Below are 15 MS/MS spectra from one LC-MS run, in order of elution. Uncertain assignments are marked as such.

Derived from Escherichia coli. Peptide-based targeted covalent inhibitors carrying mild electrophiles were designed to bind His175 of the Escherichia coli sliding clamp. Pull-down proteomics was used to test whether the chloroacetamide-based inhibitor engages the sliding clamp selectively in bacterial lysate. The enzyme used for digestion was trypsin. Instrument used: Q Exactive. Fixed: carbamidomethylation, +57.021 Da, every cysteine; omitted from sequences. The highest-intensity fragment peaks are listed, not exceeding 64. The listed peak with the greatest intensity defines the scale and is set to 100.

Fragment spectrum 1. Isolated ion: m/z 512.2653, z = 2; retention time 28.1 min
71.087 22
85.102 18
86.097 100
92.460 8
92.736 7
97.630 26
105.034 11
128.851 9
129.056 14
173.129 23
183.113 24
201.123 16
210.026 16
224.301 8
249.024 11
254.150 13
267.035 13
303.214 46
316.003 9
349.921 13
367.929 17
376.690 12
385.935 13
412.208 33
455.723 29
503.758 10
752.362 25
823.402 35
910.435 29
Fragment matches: {"86.10": "imm(L/I)", "173.13": "a_2+", "183.11": "b_2-H2O+", "201.12": "b_2+", "254.15": "b_3-H2O+", "303.21": "y_2+", "376.69": "y_7++", "412.21": "y_8++", "455.72": "y_9++", "503.76": "precursor-NH3++", "752.36": "y_7+", "823.40": "y_8+", "910.44": "y_9+"}
First choice: ISAGGYGDKR (90%)
Monoisotopic mass: 1022.5145 Da; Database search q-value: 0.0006; From protein: Transcriptional regulatory protein RcsB (rcsB, P69409)

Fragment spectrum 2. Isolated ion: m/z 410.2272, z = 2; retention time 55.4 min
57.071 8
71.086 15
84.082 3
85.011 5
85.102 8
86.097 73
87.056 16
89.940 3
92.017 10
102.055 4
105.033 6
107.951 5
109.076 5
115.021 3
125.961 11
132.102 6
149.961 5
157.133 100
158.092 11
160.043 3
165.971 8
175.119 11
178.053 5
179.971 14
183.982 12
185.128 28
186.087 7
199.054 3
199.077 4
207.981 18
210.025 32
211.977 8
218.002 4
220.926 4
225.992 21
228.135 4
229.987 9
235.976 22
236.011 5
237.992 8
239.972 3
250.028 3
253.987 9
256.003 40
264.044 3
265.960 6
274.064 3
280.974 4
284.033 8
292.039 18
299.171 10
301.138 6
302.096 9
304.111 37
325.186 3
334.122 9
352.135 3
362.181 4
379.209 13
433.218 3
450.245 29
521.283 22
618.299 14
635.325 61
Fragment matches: {"86.10": "imm(L/I)", "87.06": "imm(N)", "157.13": "a_2+", "158.09": "y_1-NH3+", "175.12": "y_1+", "185.13": "b_2+", "186.09": "NA internal", "228.14": "LN internal", "299.17": "b_3+", "362.18": "y_3-NH3+", "379.21": "y_3+", "433.22": "y_4-NH3+", "450.25": "y_4+", "521.28": "y_5+", "618.30": "y_6-NH3+", "635.33": "y_6+"}
First choice: ALNAAGFR (99%)
Monoisotopic mass: 818.4399 Da; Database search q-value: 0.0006; From protein: Small ribosomal subunit protein uS11 (rpsK, P0A7S1)

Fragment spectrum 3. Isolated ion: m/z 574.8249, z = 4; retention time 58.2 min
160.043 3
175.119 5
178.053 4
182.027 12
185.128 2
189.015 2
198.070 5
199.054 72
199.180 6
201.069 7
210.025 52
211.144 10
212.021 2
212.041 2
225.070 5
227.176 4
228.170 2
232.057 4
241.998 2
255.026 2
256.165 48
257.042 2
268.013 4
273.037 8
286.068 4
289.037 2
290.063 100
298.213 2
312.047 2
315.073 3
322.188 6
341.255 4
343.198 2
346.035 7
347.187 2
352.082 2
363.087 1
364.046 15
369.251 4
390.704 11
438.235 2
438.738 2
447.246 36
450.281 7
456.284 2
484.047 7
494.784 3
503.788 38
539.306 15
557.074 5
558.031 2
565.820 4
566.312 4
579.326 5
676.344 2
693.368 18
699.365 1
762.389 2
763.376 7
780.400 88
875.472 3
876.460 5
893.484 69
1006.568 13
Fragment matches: no assignments
First choice: unidentified

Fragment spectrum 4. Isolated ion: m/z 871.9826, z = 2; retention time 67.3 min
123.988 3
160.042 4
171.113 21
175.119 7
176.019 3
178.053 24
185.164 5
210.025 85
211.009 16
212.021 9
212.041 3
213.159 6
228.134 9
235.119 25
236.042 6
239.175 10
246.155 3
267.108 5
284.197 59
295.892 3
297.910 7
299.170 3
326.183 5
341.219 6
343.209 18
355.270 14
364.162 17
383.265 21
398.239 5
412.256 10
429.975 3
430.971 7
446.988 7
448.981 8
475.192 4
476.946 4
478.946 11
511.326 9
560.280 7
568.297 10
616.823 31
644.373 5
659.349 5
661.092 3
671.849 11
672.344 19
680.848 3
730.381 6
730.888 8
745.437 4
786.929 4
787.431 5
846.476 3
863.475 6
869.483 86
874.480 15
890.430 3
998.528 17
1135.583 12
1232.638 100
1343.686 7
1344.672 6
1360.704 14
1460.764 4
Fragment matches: {"171.11": "b_2+", "175.12": "y_1+", "185.16": "LV-CO internal", "213.16": "LV internal", "228.13": "VQ internal", "235.12": "PH internal", "246.16": "y_2+", "267.11": "HE internal", "284.20": "b_3+", "326.18": "y_3-NH3+", "341.22": "LVQ internal", "343.21": "y_3+", "355.27": "a_4+", "364.16": "PHE internal", "383.27": "b_4+", "412.26": "ALVQ internal", "511.33": "b_5+", "568.30": "y_11++", "616.82": "y_12++", "644.37": "y_6+", "671.85": "y_13-H2O++", "672.34": "y_13-NH3++", "680.85": "y_13++", "730.38": "y_14++", "730.89": "y_14++ isotope", "745.44": "b_7+", "786.93": "y_15++", "787.43": "y_15++ isotope", "863.48": "precursor-NH3++", "869.48": "y_9+", "874.48": "b_8+", "998.53": "y_10+", "1135.58": "y_11+", "1232.64": "y_12+", "1360.70": "y_13+"}
First choice: VALVQPHEPGATTVPAR (99%)
Monoisotopic mass: 1741.9475 Da; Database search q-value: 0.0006; From protein: Beta sliding clamp (dnaN, P0A990)

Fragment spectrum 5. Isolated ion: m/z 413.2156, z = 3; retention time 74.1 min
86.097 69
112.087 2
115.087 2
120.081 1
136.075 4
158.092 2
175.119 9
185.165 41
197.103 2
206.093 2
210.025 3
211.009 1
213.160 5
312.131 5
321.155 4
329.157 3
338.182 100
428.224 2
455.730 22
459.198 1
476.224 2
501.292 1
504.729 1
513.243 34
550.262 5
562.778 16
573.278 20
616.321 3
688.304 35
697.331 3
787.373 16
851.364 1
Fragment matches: {"86.10": "imm(L/I)", "112.09": "imm(R-NH3)", "120.08": "imm(F)", "136.08": "imm(Y)", "158.09": "y_1-NH3+", "175.12": "y_1+", "185.17": "a_2+", "213.16": "b_2+", "321.16": "y_2-NH3+", "329.16": "DGR internal", "338.18": "y_2+", "428.22": "VDGR internal", "455.73": "y_7++", "476.22": "DGRF internal", "504.73": "y_8-NH3++", "513.24": "y_8++", "550.26": "y_4+", "562.78": "y_9++", "697.33": "y_5+"}
First choice: LVDGRFPDYR (99%)
Monoisotopic mass: 1236.6251 Da; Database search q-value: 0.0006; From protein: Beta sliding clamp (dnaN, P0A990)

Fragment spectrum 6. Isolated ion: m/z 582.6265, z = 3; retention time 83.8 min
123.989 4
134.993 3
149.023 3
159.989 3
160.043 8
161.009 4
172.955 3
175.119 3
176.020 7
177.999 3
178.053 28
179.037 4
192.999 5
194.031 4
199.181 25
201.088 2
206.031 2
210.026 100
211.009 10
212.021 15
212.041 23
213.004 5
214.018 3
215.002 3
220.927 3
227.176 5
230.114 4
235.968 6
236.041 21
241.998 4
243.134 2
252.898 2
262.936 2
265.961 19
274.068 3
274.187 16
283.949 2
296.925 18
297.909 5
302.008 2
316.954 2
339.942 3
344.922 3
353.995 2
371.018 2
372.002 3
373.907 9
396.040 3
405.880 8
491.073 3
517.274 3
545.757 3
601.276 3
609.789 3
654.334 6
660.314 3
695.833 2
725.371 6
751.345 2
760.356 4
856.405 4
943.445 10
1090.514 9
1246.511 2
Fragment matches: {"175.12": "y_1+", "199.18": "a_2+", "227.18": "b_2+", "274.19": "y_2+", "517.27": "y_4+", "545.76": "y_9++", "601.28": "y_10-NH3++", "609.79": "y_10++", "654.33": "y_5+", "660.31": "y_11++", "695.83": "y_12++", "725.37": "y_6+", "751.35": "y_13-H2O++", "760.36": "y_13++", "856.41": "y_7+", "943.45": "y_8+", "1090.51": "y_9+"}
First choice: LIEATQFSMAHQDVR (99%)
Monoisotopic mass: 1744.8567 Da; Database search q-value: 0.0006; From protein: Beta sliding clamp (dnaN, P0A990)

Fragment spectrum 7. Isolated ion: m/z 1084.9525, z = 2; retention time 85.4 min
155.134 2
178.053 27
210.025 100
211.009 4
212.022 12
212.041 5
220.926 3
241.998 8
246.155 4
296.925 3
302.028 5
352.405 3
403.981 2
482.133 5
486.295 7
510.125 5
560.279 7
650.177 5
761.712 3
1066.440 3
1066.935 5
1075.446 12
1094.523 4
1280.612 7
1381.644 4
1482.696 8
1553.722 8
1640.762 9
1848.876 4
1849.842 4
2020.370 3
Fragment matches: no assignments
First choice: no peptide assigned

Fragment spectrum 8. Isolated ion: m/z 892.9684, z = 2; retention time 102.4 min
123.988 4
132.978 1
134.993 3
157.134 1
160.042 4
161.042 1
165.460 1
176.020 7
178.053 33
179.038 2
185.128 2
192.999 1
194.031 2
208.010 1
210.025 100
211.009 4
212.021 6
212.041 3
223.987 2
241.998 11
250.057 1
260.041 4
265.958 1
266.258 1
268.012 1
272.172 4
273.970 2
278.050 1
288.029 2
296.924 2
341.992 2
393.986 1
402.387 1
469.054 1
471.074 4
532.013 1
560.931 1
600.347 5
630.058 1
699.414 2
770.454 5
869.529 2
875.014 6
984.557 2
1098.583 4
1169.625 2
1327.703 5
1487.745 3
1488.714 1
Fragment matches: {"157.13": "a_2+", "185.13": "b_2+", "272.17": "y_2+", "600.35": "y_6+", "699.41": "y_7+", "770.45": "y_8+", "869.53": "y_9+", "984.56": "y_10+", "1098.58": "y_11+", "1169.63": "y_12+", "1327.70": "y_14+", "1487.75": "y_15+"}
First choice: LAICGTANDVAVSGAIPR (90%)
Monoisotopic mass: 1783.9251 Da; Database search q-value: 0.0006; From protein: Carbamoyl dehydratase HypE (hypE, P24193)

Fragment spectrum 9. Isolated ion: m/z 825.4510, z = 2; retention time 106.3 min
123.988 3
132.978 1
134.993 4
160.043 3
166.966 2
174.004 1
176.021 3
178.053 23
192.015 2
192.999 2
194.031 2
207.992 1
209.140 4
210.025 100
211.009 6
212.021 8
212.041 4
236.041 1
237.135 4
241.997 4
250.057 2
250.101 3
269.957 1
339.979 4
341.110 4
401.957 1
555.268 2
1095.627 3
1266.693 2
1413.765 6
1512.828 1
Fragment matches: {"209.14": "a_2+", "237.14": "b_2+", "555.27": "b_5+", "1095.63": "y_9+", "1266.69": "y_11+", "1413.77": "y_12+", "1512.83": "y_13+"}
First choice: HVFGNPLIQQPLMR (90%)
Monoisotopic mass: 1648.8872 Da; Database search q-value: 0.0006; From protein: Putative acyl-CoA dehydrogenase AidB (aidB, P33224)

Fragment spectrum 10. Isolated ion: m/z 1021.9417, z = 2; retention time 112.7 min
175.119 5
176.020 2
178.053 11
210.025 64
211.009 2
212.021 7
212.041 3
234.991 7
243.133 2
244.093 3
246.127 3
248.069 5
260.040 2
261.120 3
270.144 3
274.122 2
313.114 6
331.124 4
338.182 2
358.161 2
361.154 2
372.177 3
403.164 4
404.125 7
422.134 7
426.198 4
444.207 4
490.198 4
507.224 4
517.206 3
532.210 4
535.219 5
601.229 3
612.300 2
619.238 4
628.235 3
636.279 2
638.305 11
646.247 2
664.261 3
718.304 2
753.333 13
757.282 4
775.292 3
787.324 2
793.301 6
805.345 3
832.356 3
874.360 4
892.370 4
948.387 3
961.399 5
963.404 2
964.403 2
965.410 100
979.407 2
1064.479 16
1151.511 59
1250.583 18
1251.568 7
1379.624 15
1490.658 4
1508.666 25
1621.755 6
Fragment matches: {"175.12": "y_1+", "243.13": "IE internal", "244.09": "b_3-H2O+", "246.13": "CI-CO internal", "248.07": "SC internal", "274.12": "CI internal", "338.18": "y_2+", "358.16": "EEV internal", "361.15": "SCI internal", "372.18": "IEE internal", "403.16": "CIE internal", "404.13": "b_4-H2O+", "422.13": "b_4+", "490.20": "SCIE internal", "507.22": "a_5+", "517.21": "b_5-H2O+", "532.21": "CIEE internal", "535.22": "b_5+", "628.24": "PDDNW internal", "638.31": "y_4+", "646.25": "b_6-H2O+", "664.26": "b_6+", "753.33": "y_5+", "775.29": "b_7-H2O+", "793.30": "b_7+", "874.36": "b_8-H2O+", "892.37": "b_8+", "948.39": "y_7-NH3+", "961.40": "b_9-H2O+", "965.41": "y_7+", "979.41": "b_9+", "1064.48": "y_8+", "1151.51": "y_9+", "1250.58": "y_10+", "1379.62": "y_11+", "1490.66": "y_12-H2O+", "1508.67": "y_12+", "1621.76": "y_13+"}
First choice: SSSCIEEVSVPDDNWYR (99%)
Monoisotopic mass: 2041.8687 Da; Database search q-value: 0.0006; From protein: Cyclopropane-fatty-acyl-phospholipid synthase (cfa, P0A9H7)

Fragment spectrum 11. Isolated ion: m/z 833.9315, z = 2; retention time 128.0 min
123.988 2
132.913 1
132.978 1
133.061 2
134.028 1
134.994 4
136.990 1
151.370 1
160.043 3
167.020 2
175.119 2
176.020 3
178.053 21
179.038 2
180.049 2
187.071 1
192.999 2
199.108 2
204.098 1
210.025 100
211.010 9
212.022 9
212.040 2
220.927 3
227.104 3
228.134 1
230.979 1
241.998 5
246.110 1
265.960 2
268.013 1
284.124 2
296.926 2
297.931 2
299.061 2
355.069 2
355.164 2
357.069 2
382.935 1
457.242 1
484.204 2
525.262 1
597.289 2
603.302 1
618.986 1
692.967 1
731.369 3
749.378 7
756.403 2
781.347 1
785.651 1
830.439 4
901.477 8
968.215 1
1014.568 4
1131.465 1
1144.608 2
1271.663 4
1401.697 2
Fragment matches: no assignments
First choice: unknown

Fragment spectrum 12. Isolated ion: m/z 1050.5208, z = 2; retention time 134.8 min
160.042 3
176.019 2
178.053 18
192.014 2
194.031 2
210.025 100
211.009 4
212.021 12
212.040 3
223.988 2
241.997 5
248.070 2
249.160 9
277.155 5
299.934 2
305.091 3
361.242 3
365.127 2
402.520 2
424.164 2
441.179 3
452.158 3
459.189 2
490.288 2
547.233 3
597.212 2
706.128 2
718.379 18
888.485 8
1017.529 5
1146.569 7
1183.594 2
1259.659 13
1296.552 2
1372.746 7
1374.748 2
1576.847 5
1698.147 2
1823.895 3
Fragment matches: {"249.16": "a_2+", "277.16": "b_2+", "305.09": "SCG internal", "361.24": "y_3+", "365.13": "CGF internal", "452.16": "SCGF internal", "459.19": "PMET internal", "490.29": "y_4+", "718.38": "y_6+", "888.49": "y_8+", "1017.53": "y_9+", "1146.57": "y_10+", "1259.66": "y_11+", "1372.75": "y_12+", "1576.85": "y_14+", "1823.90": "y_16+"}
First choice: YLSCGFILEEGLPMETLK (99%)
Monoisotopic mass: 2099.0319 Da; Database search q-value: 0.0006; From protein: Carbamoyl dehydratase HypE (hypE, P24193)

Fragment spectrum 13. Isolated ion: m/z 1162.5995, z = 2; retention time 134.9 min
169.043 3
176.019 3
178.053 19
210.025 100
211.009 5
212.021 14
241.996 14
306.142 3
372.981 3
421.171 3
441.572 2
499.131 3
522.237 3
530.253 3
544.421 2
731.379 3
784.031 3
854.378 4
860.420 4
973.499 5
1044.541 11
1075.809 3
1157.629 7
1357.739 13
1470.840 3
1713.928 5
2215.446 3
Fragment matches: {"306.14": "b_3+", "421.17": "AYAD internal", "522.24": "b_5-H2O+", "731.38": "y_7+", "854.38": "b_8+", "860.42": "y_8+", "973.50": "y_9+", "1044.54": "y_10+", "1157.63": "y_11+", "1357.74": "y_13+", "1470.84": "y_14+", "1713.93": "y_16+"}
First choice: TGFAYADQISLLALEQSAQAAR (90%)
Monoisotopic mass: 2323.1808 Da; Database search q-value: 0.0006; From protein: Metalloprotease TldD (tldD, P0AGG8)

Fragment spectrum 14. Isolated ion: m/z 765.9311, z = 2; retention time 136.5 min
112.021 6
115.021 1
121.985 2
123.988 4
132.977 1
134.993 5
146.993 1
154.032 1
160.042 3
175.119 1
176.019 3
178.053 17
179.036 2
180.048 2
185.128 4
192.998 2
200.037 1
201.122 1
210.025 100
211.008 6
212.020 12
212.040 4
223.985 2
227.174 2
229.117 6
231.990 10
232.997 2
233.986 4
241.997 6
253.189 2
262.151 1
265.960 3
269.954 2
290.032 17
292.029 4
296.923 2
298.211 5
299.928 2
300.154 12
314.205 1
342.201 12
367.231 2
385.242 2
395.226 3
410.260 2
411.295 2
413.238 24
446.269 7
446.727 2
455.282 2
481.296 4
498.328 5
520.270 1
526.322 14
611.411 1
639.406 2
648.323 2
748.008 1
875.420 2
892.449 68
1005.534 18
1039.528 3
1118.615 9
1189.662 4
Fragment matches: {"175.12": "y_1+", "201.12": "a_2+", "229.12": "b_2+", "262.15": "y_2+", "298.21": "LAL internal", "300.15": "DLA internal", "314.21": "a_3+", "342.20": "b_3+", "385.24": "a_4+", "395.23": "b_4-H2O+", "411.30": "LALL internal", "413.24": "b_4+", "446.27": "y_4+", "446.73": "y_8++", "498.33": "a_5+", "526.32": "b_5+", "611.41": "a_6+", "639.41": "b_6+", "648.32": "y_6+", "875.42": "y_8-NH3+", "892.45": "y_8+", "1005.53": "y_9+", "1118.62": "y_10+", "1189.66": "y_11+"}
First choice: IDLALLPFSDALSR (99%)
Monoisotopic mass: 1529.8453 Da; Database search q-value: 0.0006; From protein: Thiamine-monophosphate kinase (thiL, Q8XE87)

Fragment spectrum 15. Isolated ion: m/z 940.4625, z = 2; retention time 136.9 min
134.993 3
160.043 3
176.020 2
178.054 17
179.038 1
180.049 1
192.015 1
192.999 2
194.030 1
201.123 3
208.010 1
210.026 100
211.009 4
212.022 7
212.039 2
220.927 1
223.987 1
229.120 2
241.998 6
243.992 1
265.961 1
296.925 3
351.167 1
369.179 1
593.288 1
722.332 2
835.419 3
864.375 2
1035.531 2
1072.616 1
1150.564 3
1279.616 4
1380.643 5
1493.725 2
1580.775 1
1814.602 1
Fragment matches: {"201.12": "a_2+", "229.12": "b_2+", "369.18": "b_4-H2O+", "593.29": "y_5+", "722.33": "y_6+", "835.42": "y_7+", "1035.53": "y_9+", "1150.56": "y_10+", "1279.62": "y_11+", "1380.64": "y_12+", "1493.73": "y_13+", "1580.78": "y_14+"}
First choice: EVASLTEDSLIEMMVGR (99%)
Monoisotopic mass: 1878.9067 Da; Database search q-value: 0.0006; From protein: Ribose import ATP-binding protein RbsA 1 (rbsA1, Q8XAW7)